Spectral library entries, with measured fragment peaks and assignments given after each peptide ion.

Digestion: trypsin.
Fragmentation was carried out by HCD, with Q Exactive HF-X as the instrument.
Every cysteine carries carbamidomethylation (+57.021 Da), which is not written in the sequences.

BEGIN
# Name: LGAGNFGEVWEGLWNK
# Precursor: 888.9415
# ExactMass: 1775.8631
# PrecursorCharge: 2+
Ion m/z, Abund %, label
129.066, 12.76, int(GA)
129.102, 37.57, y1-H2O
130.065, 11.48, 
130.086, 18.75, y1-NH3
136.076, 30.18, 
147.112, 26.64, y1
159.091, 52.73, imm(W)
169.133, 13.94, 
171.112, 52.34, b2
172.071, 15.84, int(GN)
175.118, 20.87, 
183.112, 30.37, 
197.128, 20.00, 
200.139, 55.91, 
201.123, 12.99, 
223.107, 22.72, 
226.118, 15.67, 
227.101, 12.52, 
228.134, 29.71, 
230.114, 14.98, 
242.149, 18.97, b3
243.108, 19.51, int(AGN)
244.129, 14.33, y2-NH3
247.144, 15.49, 
254.150, 15.34, 
261.156, 66.31, y2
271.175, 11.21, a4
299.173, 14.71, b4
301.129, 14.20, int(WN)
305.001, 16.35, 
325.149, 22.49, 
368.193, 35.25, 
390.173, 11.82, int(AGNF)
396.188, 75.73, b5-NH3
413.215, 22.33, b5
447.239, 66.02, y3
458.242, 12.60, 
486.239, 15.04, 
515.260, 32.03, 
543.258, 25.78, b6-NH3
600.279, 12.05, b7-NH3
617.341, 62.60, y5
729.331, 14.12, b8-NH3
746.381, 41.85, y6
771.372, 17.19, 
799.396, 12.24, 
913.475, 13.62, 
932.466, 76.90, y7
933.451, 34.81, 
947.521, 25.27, 
1031.527, 44.21, y8
1043.523, 16.92, 
1114.568, 17.69, 
1115.537, 18.82, 
1160.577, 16.67, y9
1199.570, 12.63, b12-H2O
1217.589, 100.00, y10
1276.680, 12.13, 
1277.682, 18.33, 
1301.607, 11.06, 
1364.659, 52.83, y11
1478.692, 11.23, y12
1479.675, 15.17, 
1548.798, 19.76, 
END
Confidence in the match: 99%

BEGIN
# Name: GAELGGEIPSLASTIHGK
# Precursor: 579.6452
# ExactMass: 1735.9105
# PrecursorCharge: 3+
Ion m/z, Abund %, label
120.081, 59.84, 
129.066, 56.59, b2
129.102, 52.54, y1-H2O
130.050, 11.86, 
130.086, 31.03, y1-NH3
136.076, 87.74, 
143.118, 11.02, 
147.113, 41.56, y1
157.133, 16.19, 
159.091, 13.89, 
173.128, 15.50, 
175.119, 31.89, 
183.113, 13.06, 
183.149, 22.65, 
185.092, 17.48, 
185.128, 22.76, 
187.071, 12.91, 
197.128, 20.24, 
199.180, 19.32, 
201.124, 15.92, 
211.144, 15.16, 
213.086, 25.86, 
215.140, 24.71, 
228.134, 12.73, int(LGG)
233.094, 10.61, 
243.135, 18.37, 
244.093, 66.51, int(GGE)
254.151, 10.60, 
258.108, 56.93, b3
263.139, 12.73, 
272.171, 16.44, 
278.115, 11.97, 
304.981, 11.69, 
329.181, 17.48, 
341.193, 21.65, y3
342.129, 15.67, 
357.177, 23.72, int(ELGG)
369.213, 10.52, int(PSLA)
480.331, 10.53, 
492.247, 11.90, 
505.785, 51.14, y10++
516.293, 34.63, 
523.264, 94.47, 
552.328, 11.99, 
555.321, 11.28, y5
605.326, 14.33, 
642.358, 27.61, y6
665.357, 11.82, 
704.395, 11.20, 
713.392, 24.30, y7
720.476, 30.69, 
793.433, 18.31, 
812.432, 13.38, 
813.422, 11.88, 
826.473, 11.98, y8
833.439, 15.83, 
876.433, 17.08, 
880.464, 19.11, 
913.496, 15.94, y9
948.470, 33.14, 
949.461, 15.23, 
1010.565, 100.00, y10
1012.551, 13.11, 
1045.524, 30.01, 
END
Confidence in the match: 99%

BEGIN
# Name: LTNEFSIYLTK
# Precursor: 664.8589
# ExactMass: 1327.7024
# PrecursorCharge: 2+
Ion m/z, Abund %, label
101.071, 23.44, 
102.055, 25.27, imm(E)
104.053, 15.16, 
110.071, 37.70, 
120.081, 100.00, imm(F)
123.117, 14.59, 
129.066, 18.44, 
129.102, 62.21, y1-H2O
130.064, 16.97, 
130.086, 32.79, y1-NH3
136.075, 63.53, imm(Y)
142.123, 25.20, 
143.118, 27.81, 
147.112, 57.67, y1
152.106, 15.71, 
159.092, 14.53, 
169.133, 26.66, 
171.113, 33.62, 
173.092, 12.89, 
173.129, 45.29, 
175.119, 39.77, 
187.144, 68.60, a2
197.128, 34.89, b2-H2O
199.071, 18.26, 
199.180, 22.12, 
201.123, 35.50, 
215.139, 45.04, b2
216.098, 25.71, 
216.122, 16.55, 
226.082, 13.44, 
227.103, 19.19, 
242.150, 25.12, 
244.093, 39.94, 
244.165, 21.64, 
248.161, 17.96, y2
249.161, 13.59, 
260.196, 11.97, 
272.159, 12.83, 
284.197, 14.69, 
288.135, 31.91, 
288.201, 15.48, 
304.992, 24.57, 
306.144, 18.37, 
310.212, 11.79, 
311.171, 11.93, b3-H2O
325.186, 14.67, 
346.141, 13.13, 
361.245, 17.21, y3
419.230, 20.32, 
524.305, 28.76, y4
527.207, 21.59, 
568.348, 17.15, 
569.347, 22.67, 
724.421, 34.62, y6
769.426, 12.57, 
786.415, 12.99, 
858.489, 14.64, 
871.497, 41.36, y7
872.485, 14.87, 
933.468, 24.27, 
1000.519, 20.12, y8
1114.577, 38.43, y9
1115.566, 14.47, 
1215.611, 12.31, y10
END
Confidence in the match: 99%

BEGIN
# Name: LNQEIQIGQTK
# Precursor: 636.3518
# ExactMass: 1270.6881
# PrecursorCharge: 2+
Ion m/z, Abund %, label
101.071, 33.61, imm(Q)
102.055, 12.21, imm(E)
120.081, 21.36, 
129.102, 55.29, y1-H2O
130.086, 24.22, y1-NH3
136.076, 42.39, 
147.112, 44.68, y1
155.081, 12.47, 
175.119, 22.91, 
183.112, 12.27, 
185.091, 12.34, 
185.164, 24.22, 
186.124, 18.65, 
187.108, 13.77, 
200.104, 11.32, 
201.122, 10.68, 
204.134, 12.78, 
211.107, 14.91, b2-NH3
213.160, 18.06, 
214.119, 10.16, 
216.062, 22.18, 
216.088, 52.25, 
217.136, 12.50, 
228.134, 36.28, b2
242.150, 18.32, 
243.109, 9.50, 
248.159, 16.04, y2
249.159, 30.57, 
256.130, 12.77, 
258.110, 13.38, 
260.196, 18.99, 
262.119, 15.54, 
277.119, 11.21, 
277.154, 18.96, 
305.003, 11.92, 
307.141, 12.65, 
313.187, 14.75, 
339.165, 29.13, b3-NH3
360.225, 19.43, 
391.196, 29.57, 
408.204, 22.18, 
433.244, 38.73, y4
458.746, 20.44, 
485.233, 13.74, b4
513.782, 17.37, y9-H2O++
523.334, 20.17, 
535.792, 9.99, 
546.323, 27.71, y5
579.820, 11.31, 
608.422, 36.38, 
627.821, 10.65, 
657.353, 17.59, y6-NH3
674.382, 26.83, y6
718.346, 13.48, 
768.349, 9.36, 
787.462, 28.98, y7
797.409, 9.49, 
811.359, 9.83, 
815.396, 56.24, 
819.443, 10.76, 
916.493, 100.00, y8
959.545, 21.64, 
1027.536, 15.44, y9-NH3
1044.559, 9.81, y9
END
Confidence in the match: 99%